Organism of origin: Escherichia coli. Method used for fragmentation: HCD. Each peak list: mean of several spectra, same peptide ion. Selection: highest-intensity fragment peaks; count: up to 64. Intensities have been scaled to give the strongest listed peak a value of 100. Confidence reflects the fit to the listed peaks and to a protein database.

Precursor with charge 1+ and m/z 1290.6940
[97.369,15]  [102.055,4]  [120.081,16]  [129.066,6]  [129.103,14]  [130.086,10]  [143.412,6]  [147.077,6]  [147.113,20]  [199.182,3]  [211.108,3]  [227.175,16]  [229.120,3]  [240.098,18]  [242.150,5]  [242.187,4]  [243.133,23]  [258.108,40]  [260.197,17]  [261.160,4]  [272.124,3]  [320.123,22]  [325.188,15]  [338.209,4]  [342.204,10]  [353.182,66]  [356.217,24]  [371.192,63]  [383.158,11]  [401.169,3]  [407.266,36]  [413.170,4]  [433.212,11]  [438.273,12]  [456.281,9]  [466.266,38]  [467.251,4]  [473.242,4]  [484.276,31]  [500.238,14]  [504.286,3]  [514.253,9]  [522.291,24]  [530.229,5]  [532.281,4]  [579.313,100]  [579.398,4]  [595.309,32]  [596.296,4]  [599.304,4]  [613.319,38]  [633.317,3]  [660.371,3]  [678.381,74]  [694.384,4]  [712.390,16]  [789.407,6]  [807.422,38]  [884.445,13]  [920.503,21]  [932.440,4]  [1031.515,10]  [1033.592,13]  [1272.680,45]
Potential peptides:
#1 EQLLEVGDFLK [99%]
Modified residues: none | Calculated monoisotopic mass: 1289.6867 Da | Matched intensity: 74% | Taxon: Escherichia coli
Ion assignments:
y1: 147.113
y2: 260.197
y3: 407.266
y4: 522.291
y5: 579.313
y6: 678.381
y7: 807.422
y8: 920.503
y9: 1033.592
b2: 258.108
b3: 371.192
b4: 484.276
b5: 613.319
b6: 712.390
y1-H2O: 129.103
y2-H2O: 242.187
y4-H2O: 504.286
y6-H2O: 660.371
y7-H2O: 789.407
b5-H2O: 595.309
b5-NH3: 596.296
a1: 102.055
a4: 456.281
p-H2O: 1272.680
internal LL-CO: 199.182
internal EV-H2O: 211.108
internal LL: 227.175
internal EV: 229.120
internal QL: 242.150
internal LE: 243.133
internal FL: 261.160
internal VGD: 272.124
internal GDF: 320.123
internal LLE-H2O: 338.209
internal LEV: 342.204
internal LLE: 356.217
internal EVGD: 401.169
internal GDFL: 433.212
imm. F: 120.081